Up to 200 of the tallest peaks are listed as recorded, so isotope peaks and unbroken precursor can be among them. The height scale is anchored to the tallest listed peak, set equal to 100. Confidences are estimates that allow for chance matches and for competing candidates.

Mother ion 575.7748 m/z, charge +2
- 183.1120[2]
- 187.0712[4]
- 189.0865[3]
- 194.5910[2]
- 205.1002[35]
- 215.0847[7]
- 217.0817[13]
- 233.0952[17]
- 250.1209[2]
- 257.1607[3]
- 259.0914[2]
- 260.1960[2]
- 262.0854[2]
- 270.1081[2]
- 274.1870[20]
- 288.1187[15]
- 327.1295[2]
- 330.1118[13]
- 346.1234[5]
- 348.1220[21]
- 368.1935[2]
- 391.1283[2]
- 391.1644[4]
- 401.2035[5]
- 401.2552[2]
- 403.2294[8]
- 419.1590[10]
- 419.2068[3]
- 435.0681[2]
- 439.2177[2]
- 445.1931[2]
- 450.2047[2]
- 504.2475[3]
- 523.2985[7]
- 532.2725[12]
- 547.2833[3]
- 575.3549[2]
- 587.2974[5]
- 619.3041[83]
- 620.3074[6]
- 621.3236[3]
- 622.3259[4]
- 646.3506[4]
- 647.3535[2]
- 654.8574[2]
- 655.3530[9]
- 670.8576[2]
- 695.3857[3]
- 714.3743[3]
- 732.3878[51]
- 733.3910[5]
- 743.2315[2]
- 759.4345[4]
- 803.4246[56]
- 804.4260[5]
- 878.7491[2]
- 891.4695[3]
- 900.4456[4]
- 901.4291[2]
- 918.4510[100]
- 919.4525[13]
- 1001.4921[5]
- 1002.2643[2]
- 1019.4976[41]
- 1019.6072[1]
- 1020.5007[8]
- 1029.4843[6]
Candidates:
  MTDALSEEVR: 99%
Chemical formula: C46H79N13O19S; Theoretical neutral mass: 1149.5336 Da; Backbone bonds with an ion: 8 of 9; Source protein: 3-oxoacyl-[acyl-carrier-protein] reductase (fabG, Q8KAP0); Position in protein: 190-199; Protein's organism: Chlorobaculum tepidum; Measured neutral mass: 1149.535 Da; Order not fixed by the main ion series: V9-R10
Fragment annotation: 274.1870 = y2 | 403.2294 = y3 | 532.2725 = y4 | 619.3041 = y5 | 732.3878 = y6 | 803.4246 = y7 | 918.4510 = y8 | 1019.4976 = y9 | 233.0952 = b2 | 348.1220 = b3 | 419.1590 = b4 | 257.1607 = y2-NH3 | 714.3743 = y6-H2O | 900.4456 = y8-H2O | 901.4291 = y8-NH3 | 1001.4921 = y9-H2O | 215.0847 = b2-H2O | 330.1118 = b3-H2O | 205.1002 = a2 | 391.1644 = a4 | 187.0712 = DA internal | 189.0865 = TD-CO internal | 217.0817 = TD internal | 259.0914 = EE internal | 270.1081 = TDA-H2O internal | 288.1187 = TDA internal | 346.1234 = SEE internal | 401.2035 = TDAL internal | 445.1931 = SEEV internal | 620.3074 = y5 13C | 733.3910 = y6 13C | 804.4260 = y7 13C | 919.4525 = y8 13C | 1020.5007 = y9 13C
Further peaks fit a co-eluting peptide: M[Oxidation]NELVEAATR, charge 2, m/z 575.28; its peaks: 262.0854 = b2 | 391.1283 = b3 | 547.2833 = y5 | 646.3506 = y6 | 759.4345 = y7

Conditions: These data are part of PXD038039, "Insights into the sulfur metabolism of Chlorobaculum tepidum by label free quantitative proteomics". The sample was obtained from Chlorobaculum tepidum TLS. Enzyme: trypsin. Note that fragmentation was by HCD.